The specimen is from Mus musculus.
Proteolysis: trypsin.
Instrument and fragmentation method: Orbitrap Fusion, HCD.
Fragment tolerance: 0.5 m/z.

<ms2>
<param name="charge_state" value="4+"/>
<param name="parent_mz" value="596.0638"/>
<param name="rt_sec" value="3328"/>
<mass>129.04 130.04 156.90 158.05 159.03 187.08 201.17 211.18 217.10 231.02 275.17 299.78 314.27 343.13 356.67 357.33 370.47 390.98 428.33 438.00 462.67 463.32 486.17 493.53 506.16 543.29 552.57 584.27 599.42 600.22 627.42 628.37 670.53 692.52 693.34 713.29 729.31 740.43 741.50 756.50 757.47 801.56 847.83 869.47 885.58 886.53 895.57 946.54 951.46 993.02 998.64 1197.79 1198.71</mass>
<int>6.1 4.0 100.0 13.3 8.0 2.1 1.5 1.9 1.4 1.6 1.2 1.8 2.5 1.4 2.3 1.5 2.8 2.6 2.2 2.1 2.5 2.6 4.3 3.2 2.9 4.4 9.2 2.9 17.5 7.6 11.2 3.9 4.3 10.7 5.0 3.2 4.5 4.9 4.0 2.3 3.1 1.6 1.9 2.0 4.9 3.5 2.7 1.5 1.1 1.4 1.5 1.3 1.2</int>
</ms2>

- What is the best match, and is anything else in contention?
  #1 AEVRFHLASADWIEEPVRQK [confident]

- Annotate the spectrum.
  627.42: y5 | 314.27: y5++ | 756.50: y6 | 885.58: y7 | 729.31: y12++ | 201.17: b2 | 740.43: b6 | 599.42: b11++ | 692.52: b12++ | 628.37: y5 isotope | 886.53: y7 isotope

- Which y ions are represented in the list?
  y5, y6, y7 and y12.

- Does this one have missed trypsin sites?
  Yes: after R4 and R18 (2 in all).

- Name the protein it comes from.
  Large ribosomal subunit protein mL62 (Mrpl58, Q8R035), residues 99 to 118.